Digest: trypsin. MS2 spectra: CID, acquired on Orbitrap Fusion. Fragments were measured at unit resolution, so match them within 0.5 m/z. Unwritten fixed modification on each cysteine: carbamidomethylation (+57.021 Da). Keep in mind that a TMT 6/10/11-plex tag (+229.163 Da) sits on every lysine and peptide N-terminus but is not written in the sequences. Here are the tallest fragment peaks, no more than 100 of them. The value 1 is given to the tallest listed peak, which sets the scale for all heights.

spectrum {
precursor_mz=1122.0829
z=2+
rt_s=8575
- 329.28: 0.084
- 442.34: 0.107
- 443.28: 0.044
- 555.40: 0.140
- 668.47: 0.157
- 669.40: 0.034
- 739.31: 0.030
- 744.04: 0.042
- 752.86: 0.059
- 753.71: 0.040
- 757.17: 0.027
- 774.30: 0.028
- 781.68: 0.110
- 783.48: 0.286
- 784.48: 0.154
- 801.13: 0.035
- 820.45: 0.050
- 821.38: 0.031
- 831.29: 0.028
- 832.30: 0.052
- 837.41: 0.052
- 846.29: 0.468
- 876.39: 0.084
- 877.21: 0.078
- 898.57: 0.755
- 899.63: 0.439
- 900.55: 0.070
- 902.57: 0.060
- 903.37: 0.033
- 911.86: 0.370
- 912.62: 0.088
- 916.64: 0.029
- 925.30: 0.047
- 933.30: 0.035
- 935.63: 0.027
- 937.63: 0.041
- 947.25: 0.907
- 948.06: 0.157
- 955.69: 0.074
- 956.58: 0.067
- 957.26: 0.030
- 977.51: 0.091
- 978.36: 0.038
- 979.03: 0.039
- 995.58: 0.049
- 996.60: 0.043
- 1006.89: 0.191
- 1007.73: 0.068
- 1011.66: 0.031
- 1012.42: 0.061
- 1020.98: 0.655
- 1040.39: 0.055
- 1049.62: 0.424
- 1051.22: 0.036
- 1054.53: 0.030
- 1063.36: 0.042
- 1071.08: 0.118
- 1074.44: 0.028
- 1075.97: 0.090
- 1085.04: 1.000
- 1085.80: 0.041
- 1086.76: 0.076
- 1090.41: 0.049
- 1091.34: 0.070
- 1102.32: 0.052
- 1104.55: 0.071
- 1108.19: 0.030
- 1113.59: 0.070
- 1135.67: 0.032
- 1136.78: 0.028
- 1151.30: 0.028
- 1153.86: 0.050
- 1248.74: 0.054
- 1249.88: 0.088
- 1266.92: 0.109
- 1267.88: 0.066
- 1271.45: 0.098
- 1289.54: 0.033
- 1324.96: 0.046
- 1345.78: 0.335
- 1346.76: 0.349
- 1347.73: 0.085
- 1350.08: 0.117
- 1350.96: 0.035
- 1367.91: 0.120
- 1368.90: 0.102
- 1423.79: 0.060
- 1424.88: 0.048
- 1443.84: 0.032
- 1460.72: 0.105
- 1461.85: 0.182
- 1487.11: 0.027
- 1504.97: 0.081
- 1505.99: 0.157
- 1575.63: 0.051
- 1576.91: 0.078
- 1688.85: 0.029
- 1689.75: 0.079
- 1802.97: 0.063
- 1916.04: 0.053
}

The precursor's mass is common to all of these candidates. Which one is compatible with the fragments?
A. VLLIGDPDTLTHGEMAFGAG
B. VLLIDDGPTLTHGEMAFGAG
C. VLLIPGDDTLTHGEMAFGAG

VLLIDDGPTLTHGEMAFGAG, listed as B. Count of matched b and y ions: 22 for A, 26 for B and 22 for C.

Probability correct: 99%
Peak identities:
mz,ion
1085.04,b19(2+)
947.25,b16(2+)
898.57,b6
1020.98,b17(2+)
846.29,b14(2+)
899.63,b6+i
911.86,b15(2+)
1346.76,y14+i
1345.78,y14
783.48,b5
668.47,b4
784.48,b5+i
555.40,b3
1367.91,b11
781.68,b13(2+)
1266.92,b10
442.34,b2
1460.72,y15
1368.90,b11+i
977.51,y10
329.28,b1
876.39,y9
1504.97,b12
955.69,b7
1267.88,b10+i
1248.74,b10-H2O
1575.63,y16
1153.86,b9
1090.41,y11
443.28,b2+i
937.63,b7-H2O
978.36,y10+i
669.40,b4+i
1135.67,b9-H2O
739.31,y8
1688.85,y17
1136.78,b9-H2O+i